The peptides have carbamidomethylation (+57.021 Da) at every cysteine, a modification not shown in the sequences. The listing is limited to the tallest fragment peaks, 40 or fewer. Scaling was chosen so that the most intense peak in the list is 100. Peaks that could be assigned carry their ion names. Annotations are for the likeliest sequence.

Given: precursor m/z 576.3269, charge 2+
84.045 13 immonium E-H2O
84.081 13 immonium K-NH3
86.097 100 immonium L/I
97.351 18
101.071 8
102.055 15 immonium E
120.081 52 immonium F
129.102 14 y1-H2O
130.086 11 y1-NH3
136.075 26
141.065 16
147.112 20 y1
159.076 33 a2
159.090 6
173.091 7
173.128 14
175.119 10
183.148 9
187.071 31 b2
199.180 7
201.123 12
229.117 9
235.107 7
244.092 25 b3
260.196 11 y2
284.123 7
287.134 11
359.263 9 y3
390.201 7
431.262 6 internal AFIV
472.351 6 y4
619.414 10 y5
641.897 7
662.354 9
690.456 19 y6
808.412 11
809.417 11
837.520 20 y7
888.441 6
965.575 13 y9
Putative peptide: GEGAFAFIVLK 99%
Molecular formula: C56H86N12O14
Calculated monoisotopic mass: 1150.6386 Da
Share of listed intensity explained: 66%

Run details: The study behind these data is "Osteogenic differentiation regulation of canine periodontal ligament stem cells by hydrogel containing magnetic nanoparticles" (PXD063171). The sample analysed here came from Canis lupus lupus. The sample: material: periodontal ligament stem cells. Enzyme used for proteolysis: trypsin. For these measurements the instrument was Q Exactive.